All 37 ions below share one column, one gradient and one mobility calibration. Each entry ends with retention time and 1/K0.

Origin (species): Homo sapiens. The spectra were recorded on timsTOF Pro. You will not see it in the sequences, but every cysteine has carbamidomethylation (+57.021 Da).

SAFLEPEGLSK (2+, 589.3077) RT 50.8 min; 1/K0 = 0.908
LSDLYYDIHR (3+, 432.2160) RT 45.0 min; 1/K0 = 0.763
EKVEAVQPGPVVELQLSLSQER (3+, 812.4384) RT 72.8 min; 1/K0 = 0.947
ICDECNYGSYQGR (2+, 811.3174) RT 30.8 min; 1/K0 = 1.014
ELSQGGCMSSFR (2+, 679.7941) RT 37.6 min; 1/K0 = 0.965
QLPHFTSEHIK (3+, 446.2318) RT 31.6 min; 1/K0 = 0.765
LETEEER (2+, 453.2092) RT 10.7 min; 1/K0 = 0.801
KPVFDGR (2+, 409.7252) RT 11.8 min; 1/K0 = 0.760
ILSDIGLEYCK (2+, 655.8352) RT 58.0 min; 1/K0 = 0.974
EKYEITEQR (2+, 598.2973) RT 21.3 min; 1/K0 = 0.902
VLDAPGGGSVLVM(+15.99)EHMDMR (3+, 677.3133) RT 58.3 min; 1/K0 = 0.915
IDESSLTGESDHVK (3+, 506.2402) RT 34.4 min; 1/K0 = 0.833
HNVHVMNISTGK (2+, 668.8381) RT 23.3 min; 1/K0 = 0.972
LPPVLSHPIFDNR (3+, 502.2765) RT 61.1 min; 1/K0 = 0.847
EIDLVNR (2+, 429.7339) RT 35.7 min; 1/K0 = 0.800
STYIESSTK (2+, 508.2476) RT 18.9 min; 1/K0 = 0.837
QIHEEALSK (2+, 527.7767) RT 16.3 min; 1/K0 = 0.872
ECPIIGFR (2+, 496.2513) RT 50.2 min; 1/K0 = 0.853
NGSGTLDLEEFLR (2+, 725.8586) RT 80.8 min; 1/K0 = 1.013
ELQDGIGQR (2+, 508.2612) RT 26.7 min; 1/K0 = 0.850
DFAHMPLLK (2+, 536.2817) RT 57.9 min; 1/K0 = 0.900
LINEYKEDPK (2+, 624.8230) RT 23.5 min; 1/K0 = 0.956
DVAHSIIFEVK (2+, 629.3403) RT 60.0 min; 1/K0 = 0.970
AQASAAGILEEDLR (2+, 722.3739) RT 60.3 min; 1/K0 = 0.991
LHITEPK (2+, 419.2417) RT 18.4 min; 1/K0 = 0.767
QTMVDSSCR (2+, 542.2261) RT 17.8 min; 1/K0 = 0.862
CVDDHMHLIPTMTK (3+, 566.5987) RT 47.4 min; 1/K0 = 0.863
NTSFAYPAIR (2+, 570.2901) RT 48.6 min; 1/K0 = 0.886
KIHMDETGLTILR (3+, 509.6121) RT 49.6 min; 1/K0 = 0.815
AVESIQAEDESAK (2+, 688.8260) RT 27.6 min; 1/K0 = 0.956
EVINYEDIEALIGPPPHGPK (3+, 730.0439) RT 84.4 min; 1/K0 = 1.007
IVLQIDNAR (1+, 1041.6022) RT 44.7 min; 1/K0 = 1.280
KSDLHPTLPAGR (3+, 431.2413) RT 25.3 min; 1/K0 = 0.815
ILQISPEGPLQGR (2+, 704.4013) RT 58.5 min; 1/K0 = 1.027
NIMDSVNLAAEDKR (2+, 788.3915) RT 49.7 min; 1/K0 = 1.102
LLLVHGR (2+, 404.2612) RT 26.9 min; 1/K0 = 0.818
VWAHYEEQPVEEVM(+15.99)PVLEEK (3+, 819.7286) RT 61.2 min; 1/K0 = 0.965